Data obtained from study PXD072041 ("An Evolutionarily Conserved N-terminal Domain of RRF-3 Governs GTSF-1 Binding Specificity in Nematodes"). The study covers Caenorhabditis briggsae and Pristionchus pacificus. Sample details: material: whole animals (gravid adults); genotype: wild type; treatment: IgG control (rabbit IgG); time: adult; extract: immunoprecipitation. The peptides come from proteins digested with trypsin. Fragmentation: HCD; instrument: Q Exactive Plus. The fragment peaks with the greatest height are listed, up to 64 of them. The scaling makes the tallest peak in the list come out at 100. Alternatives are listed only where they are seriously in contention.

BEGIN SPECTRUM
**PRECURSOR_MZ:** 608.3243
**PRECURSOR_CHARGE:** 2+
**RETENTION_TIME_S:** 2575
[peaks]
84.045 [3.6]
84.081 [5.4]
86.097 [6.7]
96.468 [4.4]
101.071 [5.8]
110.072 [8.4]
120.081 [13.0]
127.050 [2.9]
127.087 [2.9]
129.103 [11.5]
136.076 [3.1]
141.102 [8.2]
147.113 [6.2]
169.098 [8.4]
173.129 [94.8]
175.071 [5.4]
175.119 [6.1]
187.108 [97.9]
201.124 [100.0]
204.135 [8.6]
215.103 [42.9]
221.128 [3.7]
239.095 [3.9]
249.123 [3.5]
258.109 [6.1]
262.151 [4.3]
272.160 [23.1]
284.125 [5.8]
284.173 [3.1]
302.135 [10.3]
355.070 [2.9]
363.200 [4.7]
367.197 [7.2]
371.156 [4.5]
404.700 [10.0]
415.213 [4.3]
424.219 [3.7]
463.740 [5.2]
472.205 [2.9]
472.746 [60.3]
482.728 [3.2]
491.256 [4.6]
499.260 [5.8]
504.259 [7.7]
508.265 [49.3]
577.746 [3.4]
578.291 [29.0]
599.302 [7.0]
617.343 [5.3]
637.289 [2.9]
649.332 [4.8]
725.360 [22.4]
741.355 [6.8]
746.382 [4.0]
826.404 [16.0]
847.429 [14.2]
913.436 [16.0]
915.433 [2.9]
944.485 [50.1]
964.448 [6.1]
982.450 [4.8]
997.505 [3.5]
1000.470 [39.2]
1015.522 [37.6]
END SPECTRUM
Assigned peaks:
- y1 +K, 147.113
- y2 +G, 204.135
- y3 +Y, 367.197
- y4 +H, 504.259
- y5 +L, 617.343
- y6 +E, 746.382
- y7 +T, 847.429
- y7^2, 424.219
- y8 +P, 944.485
- y8^2, 472.746
- y9 +A, 1015.522
- y9^2, 508.265
- b2 +TV, 201.124
- b3 +A, 272.160
- b6 +PTE, 599.302
- y1-H2O, 129.103
- y2-NH3, 187.108
- y7-H2O^2, 415.213
- y8-H2O^2, 463.740
- y9-H2O, 997.505
- y9-H2O^2, 499.260
- a2, 173.129
- internal-AP-CO, 141.102
- internal-AP, 169.098
- internal-PTELHY, 741.355
- imm. E-H2O, 84.045
- imm. K-NH3, 84.081
- imm. L/I, 86.097
- imm. H, 110.072
- imm. Y, 136.076
Interpretation: TVAPTELHYGK - 99%
Modifications: none
Chemical formula: C55H86N14O17
Matched intensity: 68%
Protein: Major sperm protein (WBGene00304410, A0A8R1V262)
Position in protein: 110-120
Protein's organism: Pristionchus pacificus
Neutral mass: 1214.634 Da
Residues whose order the peaks leave open: T1-V2
Probable co-eluting peptide: DVSSTFSQTSR, 2+, precursor 607.79. Ions: y1 175.119, b2 215.103, y2 262.151, b3 302.135, y3 363.200, y4 491.256, y5 578.291, y6 725.360, y7 826.404, y8 913.436, y9 1000.470